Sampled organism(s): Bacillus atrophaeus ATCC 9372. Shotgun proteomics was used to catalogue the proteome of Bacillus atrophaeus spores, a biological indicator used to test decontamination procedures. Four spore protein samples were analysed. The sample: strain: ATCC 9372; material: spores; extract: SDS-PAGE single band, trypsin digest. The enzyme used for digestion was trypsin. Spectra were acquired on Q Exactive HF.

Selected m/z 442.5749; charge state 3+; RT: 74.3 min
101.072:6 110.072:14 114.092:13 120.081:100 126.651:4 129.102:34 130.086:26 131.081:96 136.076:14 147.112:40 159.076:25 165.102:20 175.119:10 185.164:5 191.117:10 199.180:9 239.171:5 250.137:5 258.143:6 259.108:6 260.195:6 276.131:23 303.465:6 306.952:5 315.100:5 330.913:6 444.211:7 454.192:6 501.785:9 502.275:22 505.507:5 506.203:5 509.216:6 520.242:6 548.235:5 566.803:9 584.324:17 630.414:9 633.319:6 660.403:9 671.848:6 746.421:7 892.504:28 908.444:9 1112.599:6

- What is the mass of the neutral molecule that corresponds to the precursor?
  By the relation M = (m/z − 1.00728) × 3, M is 1324.703 Da.

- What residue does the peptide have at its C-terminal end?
  Lysine (K)

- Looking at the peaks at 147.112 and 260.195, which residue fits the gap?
  The gap is 113.083, which matches leucine or isoleucine (L/I), residue mass 113.084.

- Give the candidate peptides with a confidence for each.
  SAFQFDKEIIK, secure, 99%

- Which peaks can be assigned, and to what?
  Q immonium (101.072), F immonium (120.081), y1-H2O (129.102), y1-NH3 (130.086), a2 (131.081), y1 (147.112), b2 (159.076), int KE (258.143), y2 (260.195), int FQ (276.131), y8-H2O++ (501.785), y8-NH3++ (502.275), y9++ (584.324), y5 (630.414), y7 (892.504)

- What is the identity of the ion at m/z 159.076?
  For m/z 159.076, the assignment is b2: the first 2 residues (SA), charge 1+.

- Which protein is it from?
  TagF (BATR1942_19700, A0ABN3ZGW3), residues 710 to 720.

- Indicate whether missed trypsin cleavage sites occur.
  1 in total, after K7.